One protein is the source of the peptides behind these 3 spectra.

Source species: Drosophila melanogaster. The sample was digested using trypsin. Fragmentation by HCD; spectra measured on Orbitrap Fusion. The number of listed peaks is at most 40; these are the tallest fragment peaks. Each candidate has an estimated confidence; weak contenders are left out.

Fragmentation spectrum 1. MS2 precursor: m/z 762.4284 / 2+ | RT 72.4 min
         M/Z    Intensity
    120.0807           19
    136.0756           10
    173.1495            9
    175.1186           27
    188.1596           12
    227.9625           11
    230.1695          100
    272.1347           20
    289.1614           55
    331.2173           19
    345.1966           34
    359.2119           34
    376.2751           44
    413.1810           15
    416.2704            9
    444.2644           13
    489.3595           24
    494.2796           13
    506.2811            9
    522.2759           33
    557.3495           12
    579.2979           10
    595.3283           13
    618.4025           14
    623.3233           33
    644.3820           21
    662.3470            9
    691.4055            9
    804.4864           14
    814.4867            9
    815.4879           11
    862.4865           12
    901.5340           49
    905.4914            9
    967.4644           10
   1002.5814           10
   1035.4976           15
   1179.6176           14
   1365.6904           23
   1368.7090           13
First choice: (tmt)-EYTPWELK(tmt)
ID confidence: firm
Peak labels:
immonium Y: 136.0756
tag ion: 230.1695
a1: 331.2173
b1: 359.2119
y1: 376.2751
internal PWE: 413.1810
y2: 489.3595
a2: 494.2796
b2: 522.2759
a3: 595.3283
y3: 618.4025
b3: 623.3233
y4: 804.4864
y5: 901.5340
y6: 1002.5814
b6: 1035.4976

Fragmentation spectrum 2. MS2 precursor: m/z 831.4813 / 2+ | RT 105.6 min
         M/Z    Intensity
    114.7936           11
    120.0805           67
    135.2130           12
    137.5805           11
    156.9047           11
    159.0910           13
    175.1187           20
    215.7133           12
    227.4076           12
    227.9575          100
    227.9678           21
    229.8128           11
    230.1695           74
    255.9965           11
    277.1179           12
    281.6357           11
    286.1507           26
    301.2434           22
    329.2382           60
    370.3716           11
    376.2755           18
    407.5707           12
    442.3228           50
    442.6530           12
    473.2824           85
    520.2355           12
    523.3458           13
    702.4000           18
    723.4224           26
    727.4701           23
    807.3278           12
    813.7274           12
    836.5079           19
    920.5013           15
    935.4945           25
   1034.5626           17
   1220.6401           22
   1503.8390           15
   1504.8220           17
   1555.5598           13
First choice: (tmt)-VLWVSFLDGLQR
ID confidence: firm
Peak labels:
immonium F: 120.0805
immonium W: 159.0910
y1: 175.1187
tag ion: 230.1695
y2-17: 286.1507
a1: 301.2434
b1: 329.2382
b2: 442.3228
y4: 473.2824
b4: 727.4701
y8: 935.4945
y9: 1034.5626
y10: 1220.6401

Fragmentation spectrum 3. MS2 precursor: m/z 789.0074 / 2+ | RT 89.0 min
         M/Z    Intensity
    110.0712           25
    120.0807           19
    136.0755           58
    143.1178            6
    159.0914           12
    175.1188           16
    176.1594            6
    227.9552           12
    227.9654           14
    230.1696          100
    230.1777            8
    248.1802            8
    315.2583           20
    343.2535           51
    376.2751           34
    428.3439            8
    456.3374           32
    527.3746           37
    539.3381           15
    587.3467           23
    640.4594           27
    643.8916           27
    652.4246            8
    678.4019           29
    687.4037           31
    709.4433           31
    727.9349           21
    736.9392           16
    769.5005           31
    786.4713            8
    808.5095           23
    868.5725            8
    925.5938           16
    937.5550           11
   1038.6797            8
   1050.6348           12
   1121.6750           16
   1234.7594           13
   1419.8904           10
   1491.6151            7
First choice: (tmt)-LIALEVGLYK(tmt)
ID confidence: firm
Peak labels:
immonium Y: 136.0755
tag ion: 230.1696
a1: 315.2583
b1: 343.2535
y1: 376.2751
a2: 428.3439
b2: 456.3374
b3: 527.3746
y2: 539.3381
b4: 640.4594
y3: 652.4246
y4: 709.4433
b5: 769.5005
y5: 808.5095
b6: 868.5725
b7: 925.5938
y6: 937.5550
b8: 1038.6797
y7: 1050.6348
y8: 1121.6750
y9: 1234.7594

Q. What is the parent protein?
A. Intermembrane lipid transfer protein Vps13 (Vps13, A1Z713).